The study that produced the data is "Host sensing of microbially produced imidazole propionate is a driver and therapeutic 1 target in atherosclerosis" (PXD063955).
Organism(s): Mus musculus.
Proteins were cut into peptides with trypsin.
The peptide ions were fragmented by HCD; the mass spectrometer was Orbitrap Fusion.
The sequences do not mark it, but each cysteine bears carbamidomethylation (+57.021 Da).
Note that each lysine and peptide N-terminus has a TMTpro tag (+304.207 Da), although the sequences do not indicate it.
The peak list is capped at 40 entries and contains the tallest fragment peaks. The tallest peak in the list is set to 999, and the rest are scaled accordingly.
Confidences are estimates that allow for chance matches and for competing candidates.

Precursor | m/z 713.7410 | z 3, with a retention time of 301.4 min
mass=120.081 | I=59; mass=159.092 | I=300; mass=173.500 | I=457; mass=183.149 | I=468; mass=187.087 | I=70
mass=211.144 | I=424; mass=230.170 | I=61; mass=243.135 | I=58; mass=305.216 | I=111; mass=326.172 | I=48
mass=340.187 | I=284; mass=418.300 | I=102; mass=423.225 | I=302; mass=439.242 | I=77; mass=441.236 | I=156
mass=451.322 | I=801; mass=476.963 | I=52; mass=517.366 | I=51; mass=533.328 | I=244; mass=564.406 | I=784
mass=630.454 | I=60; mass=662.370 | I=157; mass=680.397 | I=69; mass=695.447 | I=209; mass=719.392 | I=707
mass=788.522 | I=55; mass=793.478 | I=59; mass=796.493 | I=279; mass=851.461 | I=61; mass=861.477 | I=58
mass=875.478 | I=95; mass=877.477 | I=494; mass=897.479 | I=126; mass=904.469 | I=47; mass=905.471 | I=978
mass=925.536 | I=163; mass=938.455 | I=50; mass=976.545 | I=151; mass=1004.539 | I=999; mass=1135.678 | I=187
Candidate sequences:
1) LDEGWVPLETMIK [0.99]
PTMs: only the fixed ones
Intensity explained: 81%
Bonds covered: 11 of 12
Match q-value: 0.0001
Organism: Mus musculus
Neutral mass: 2138.201 Da
Residues whose order the peaks leave open: P7-L8
Ion assignments: 159.09 is imm(W), 183.15 is int. PL-CO, 211.14 is int. PL, 243.14 is int. LE, 305.22 is intact tag, 340.19 is int. PLE, 418.30 is b1, 441.24 is int. PLET, 451.32 is y1, 533.33 is b2, 564.41 is y2, 662.37 is b3, 695.45 is y3, 719.39 is b4, 796.49 is y4, 877.48 is a5, 905.47 is b5, 925.54 is y5, 976.55 is a6, 1004.54 is b6, 1135.68 is y7